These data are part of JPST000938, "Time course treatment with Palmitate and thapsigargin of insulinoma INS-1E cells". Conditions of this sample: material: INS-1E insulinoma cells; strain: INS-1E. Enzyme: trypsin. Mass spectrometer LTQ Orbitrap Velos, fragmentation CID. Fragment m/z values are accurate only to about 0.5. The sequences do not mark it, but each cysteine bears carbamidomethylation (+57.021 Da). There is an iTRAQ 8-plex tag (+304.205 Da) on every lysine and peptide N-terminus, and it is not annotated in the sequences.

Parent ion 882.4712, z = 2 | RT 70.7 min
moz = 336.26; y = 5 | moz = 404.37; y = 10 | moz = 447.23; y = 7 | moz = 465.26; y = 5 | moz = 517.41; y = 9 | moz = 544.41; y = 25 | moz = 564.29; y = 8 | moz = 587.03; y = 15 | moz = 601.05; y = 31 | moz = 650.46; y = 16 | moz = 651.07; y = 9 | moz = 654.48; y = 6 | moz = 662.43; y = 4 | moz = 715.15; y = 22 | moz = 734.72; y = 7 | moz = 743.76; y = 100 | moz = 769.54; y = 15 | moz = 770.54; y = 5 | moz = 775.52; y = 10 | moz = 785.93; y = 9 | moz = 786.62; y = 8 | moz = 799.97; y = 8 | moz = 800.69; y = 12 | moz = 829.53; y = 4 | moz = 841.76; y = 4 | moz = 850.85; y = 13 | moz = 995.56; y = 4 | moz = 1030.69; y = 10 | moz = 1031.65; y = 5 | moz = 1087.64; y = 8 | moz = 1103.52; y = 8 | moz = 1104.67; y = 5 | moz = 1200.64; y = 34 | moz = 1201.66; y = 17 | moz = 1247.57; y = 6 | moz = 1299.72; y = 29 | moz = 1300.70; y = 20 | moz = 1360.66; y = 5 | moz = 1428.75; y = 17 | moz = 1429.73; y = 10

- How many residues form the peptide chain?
  The peptide has 13 residues.

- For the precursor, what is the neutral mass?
  From (m/z − 1.00728) × 2 we get 1762.928 Da.

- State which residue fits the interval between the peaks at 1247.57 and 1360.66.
  Delta = 113.09; match: leucine or isoleucine (L/I) (residue mass 113.08).

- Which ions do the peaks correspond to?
  y3 (336.26) | y4 (465.26) | y5 (564.29) | y9 (995.56) | y11 (1247.57) | y12 (1360.66) | b1 (404.37) | b2 (517.41) | b3 (654.48) | b4 (769.54) | b6 (1030.69) | b7 (1087.64) | b7^2 (544.41) | b8 (1200.64) | b8^2 (601.05) | b9 (1299.72) | b9^2 (650.46) | b10 (1428.75) | b10^2 (715.15) | b11^2 (743.76) | b12^2 (799.97) | y4-18 (447.23) | b4 iso1 (770.54) | b6 iso1 (1031.65) | b8 iso1 (1201.66) | b9 iso1 (1300.70) | b10 iso1 (1429.73)

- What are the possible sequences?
  VIHDNFGIVEGLM[Oxidation], probability 99%

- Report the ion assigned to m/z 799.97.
  You are looking at b12^2 at m/z 799.97, which corresponds to the first 12 residues (VIHDNFGIVEGL), charge 2+.

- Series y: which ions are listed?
  y3, y4, y5, y9, y11 and y12.

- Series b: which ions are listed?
  b1, b2, b3, b4, b6, b7, b8, b9, b10, b11 and b12.